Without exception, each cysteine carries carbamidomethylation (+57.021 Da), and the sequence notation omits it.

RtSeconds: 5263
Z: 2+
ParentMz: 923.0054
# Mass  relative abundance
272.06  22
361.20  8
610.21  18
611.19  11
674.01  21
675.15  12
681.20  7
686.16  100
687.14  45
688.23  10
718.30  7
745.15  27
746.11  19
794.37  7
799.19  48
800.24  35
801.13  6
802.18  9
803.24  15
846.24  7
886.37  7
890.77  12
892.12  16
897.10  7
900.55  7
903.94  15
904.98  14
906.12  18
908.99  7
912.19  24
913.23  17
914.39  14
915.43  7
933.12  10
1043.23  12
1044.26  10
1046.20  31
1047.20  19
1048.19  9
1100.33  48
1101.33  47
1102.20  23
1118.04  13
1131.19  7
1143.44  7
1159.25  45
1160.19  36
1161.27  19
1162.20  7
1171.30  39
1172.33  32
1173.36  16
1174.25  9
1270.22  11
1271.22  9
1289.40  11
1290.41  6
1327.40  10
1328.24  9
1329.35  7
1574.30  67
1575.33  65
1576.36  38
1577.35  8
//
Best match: WAM(+15.99)LGVAGMLLPEVLTK, almost certain, 99%
Modifications: oxidation on M3
Calculated mass: 1843.9940 Da
Precursor mass error: +1.2 ppm
Intensity explained: 47%
Bond coverage: 8 of 16
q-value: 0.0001
Observed mass: 1843.996 Da
Stretches of unproven order: W1-A2, M3-L4, G5-V6, P12-K17
Fragment annotation: {"y6": 686.16, "y7": 799.19, "y8": 912.19, "y9": 1043.23, "y10": 1100.33, "y11": 1171.30, "y13": 1327.40, "y15++": 794.37, "b6": 674.01, "b7": 745.15, "b8": 802.18, "b9": 933.12, "b10": 1046.20, "b11": 1159.25, "b6 isotope": 675.15, "y6 isotope": 687.14, "y8 isotope": 913.23, "b10 isotope": 1047.20, "b11 isotope": 1160.19, "y11 isotope": 1172.33, "y13 isotope": 1328.24}

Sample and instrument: The enzyme used for digestion was trypsin. MS/MS fragmentation: CID. Fragments were measured at unit resolution, so match them within 0.5 m/z.